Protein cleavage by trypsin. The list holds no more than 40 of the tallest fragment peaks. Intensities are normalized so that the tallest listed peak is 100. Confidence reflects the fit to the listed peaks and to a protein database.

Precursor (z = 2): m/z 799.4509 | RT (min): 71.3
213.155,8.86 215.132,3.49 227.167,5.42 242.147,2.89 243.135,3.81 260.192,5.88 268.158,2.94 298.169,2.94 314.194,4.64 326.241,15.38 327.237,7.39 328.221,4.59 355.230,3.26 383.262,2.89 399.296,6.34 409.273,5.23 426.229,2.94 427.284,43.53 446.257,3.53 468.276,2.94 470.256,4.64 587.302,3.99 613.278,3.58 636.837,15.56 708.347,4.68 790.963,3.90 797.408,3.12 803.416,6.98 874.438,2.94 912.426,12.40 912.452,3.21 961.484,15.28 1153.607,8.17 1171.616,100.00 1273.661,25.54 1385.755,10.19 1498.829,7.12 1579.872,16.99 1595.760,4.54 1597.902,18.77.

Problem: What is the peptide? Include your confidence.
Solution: VLITPISAEDLADIK
Conf.: 99%

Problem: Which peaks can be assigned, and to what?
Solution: [(213.155, "b2"), (260.192, "y2"), (326.241, "b3"), (328.221, "internal-LIT"), (399.296, "a4"), (409.273, "b4-H2O"), (427.284, "b4"), (446.257, "y4"), (613.278, "internal-PISAED"), (636.837, "y12++"), (803.416, "y7"), (874.438, "y8"), (961.484, "y9"), (1153.607, "y11-H2O"), (1171.616, "y11"), (1385.755, "y13"), (1498.829, "y14"), (1597.902, "precursor")]

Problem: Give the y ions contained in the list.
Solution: y2, y4, y7, y8, y9, y11, y12, y13 and y14.

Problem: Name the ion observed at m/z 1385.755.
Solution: m/z 1385.755, ion y13, the last 13 residues (ITPISAEDLADIK), charge 1+.

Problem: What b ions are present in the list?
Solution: b2, b3 and b4.